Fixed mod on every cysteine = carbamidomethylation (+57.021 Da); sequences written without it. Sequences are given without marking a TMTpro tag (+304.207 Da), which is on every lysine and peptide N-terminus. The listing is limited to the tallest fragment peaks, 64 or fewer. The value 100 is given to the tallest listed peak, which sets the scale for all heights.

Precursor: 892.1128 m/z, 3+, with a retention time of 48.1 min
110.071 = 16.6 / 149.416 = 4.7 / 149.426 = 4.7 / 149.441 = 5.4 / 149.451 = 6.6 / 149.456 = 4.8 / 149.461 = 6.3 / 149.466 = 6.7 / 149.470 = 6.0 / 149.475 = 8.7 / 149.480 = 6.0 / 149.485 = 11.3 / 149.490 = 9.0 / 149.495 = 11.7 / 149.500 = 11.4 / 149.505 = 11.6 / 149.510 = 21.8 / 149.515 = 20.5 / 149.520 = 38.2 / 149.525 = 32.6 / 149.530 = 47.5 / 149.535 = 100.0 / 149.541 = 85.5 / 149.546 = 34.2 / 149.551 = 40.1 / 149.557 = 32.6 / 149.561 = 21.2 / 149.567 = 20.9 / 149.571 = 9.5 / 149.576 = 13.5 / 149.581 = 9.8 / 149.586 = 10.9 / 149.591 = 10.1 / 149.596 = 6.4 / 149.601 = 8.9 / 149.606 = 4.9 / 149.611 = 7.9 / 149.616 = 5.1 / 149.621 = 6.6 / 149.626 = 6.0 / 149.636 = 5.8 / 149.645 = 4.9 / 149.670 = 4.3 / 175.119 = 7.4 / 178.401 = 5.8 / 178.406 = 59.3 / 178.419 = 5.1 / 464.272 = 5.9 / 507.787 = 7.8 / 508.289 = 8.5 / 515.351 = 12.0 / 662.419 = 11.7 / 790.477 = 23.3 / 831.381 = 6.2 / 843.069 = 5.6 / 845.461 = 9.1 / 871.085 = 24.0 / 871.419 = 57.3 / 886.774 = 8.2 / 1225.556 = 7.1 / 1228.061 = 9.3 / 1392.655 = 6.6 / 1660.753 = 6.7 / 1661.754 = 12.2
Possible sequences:
1. PLFQHSPGDSSQEDSLNWVAR (prob. 75%)
Fragment annotation: imm(H) (110.071); y1+ (175.119); b5++ (464.272); b6++ (507.787); b6++ M+1 (508.289); b2+ (515.351); b3+ (662.419); b4+ (790.477); y7+ (845.461); y15+ (1660.753); y15+ M+1 (1661.754)

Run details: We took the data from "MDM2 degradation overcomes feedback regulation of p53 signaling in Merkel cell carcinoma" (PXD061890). The specimen is from Homo sapiens. Digestion was done with trypsin. MS2 spectra: HCD, acquired on Orbitrap Fusion Lumos.